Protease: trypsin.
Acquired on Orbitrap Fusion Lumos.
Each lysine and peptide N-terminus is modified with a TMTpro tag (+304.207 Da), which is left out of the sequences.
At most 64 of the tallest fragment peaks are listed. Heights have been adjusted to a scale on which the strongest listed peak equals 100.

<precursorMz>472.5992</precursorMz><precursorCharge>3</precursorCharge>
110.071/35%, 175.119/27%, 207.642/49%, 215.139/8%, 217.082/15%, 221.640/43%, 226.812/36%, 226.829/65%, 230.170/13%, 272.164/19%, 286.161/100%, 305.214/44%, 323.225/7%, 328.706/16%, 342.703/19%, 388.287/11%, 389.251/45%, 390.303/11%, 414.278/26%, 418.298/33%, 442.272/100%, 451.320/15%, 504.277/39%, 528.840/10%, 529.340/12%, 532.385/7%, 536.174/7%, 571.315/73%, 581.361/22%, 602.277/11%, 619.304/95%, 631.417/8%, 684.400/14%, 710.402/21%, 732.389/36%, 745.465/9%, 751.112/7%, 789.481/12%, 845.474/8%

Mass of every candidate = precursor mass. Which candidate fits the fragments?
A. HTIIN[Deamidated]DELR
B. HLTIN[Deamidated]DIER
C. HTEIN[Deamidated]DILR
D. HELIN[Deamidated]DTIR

Final answer: D, HELIN[Deamidated]DTIR. How many b and y ions match? 5 for A, 4 for B, 4 for C and 12 for D.

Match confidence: 99%
Annotation:
- 175.12: y1
- 389.25: y3
- 504.28: y4
- 619.30: y5
- 732.39: y6
- 845.47: y7
- 442.27: b1
- 221.64: b1(2+)
- 571.32: b2
- 286.16: b2(2+)
- 684.40: b3
- 342.70: b3(2+)
- 602.28: y5-NH3
- 414.28: a1
- 215.14: int TI
- 217.08: int DT
- 110.07: Imm-H
- 305.21: intact tag